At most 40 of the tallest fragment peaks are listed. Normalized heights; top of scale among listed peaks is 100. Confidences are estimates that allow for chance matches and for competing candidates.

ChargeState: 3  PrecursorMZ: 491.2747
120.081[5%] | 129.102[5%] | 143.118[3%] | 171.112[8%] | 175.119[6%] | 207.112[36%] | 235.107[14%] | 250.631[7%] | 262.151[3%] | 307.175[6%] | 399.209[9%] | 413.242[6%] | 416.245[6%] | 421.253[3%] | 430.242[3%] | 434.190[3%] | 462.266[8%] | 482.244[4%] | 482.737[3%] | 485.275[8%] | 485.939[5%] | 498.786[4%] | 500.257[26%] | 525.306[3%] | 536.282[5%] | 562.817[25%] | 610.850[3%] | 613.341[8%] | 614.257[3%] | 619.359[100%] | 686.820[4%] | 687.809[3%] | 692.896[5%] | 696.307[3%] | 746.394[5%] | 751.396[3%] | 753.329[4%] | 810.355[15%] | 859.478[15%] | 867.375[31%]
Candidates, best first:
1. SFLQRGGLITHSR (secure)
Chemical formula: C64H106N22O18
Stretches of unproven order: R5-G7
Matched peaks:
imm F: 120.081
internal-GL-CO: 143.118
internal-GL: 171.112
y1: 175.119
a2: 207.112
b2: 235.107
y4^2+: 250.631
y2: 262.151
y5^2+: 307.175
y3: 399.209
y11^3+: 413.242
b8^2+: 430.242
y12^3+: 462.266
y4-H2O: 482.244
p-H2O^3+: 485.275
y9^2+: 498.786
y4: 500.257
y10^2+: 562.817
y11-NH3^2+: 610.850
y5: 613.341
y11^2+: 619.359
y12^2+: 692.896
b7: 746.394
b8: 859.478

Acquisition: Conditions of this sample: run type: standard. Fragmentation mode: HCD. Origin: chemical peptide synthesis.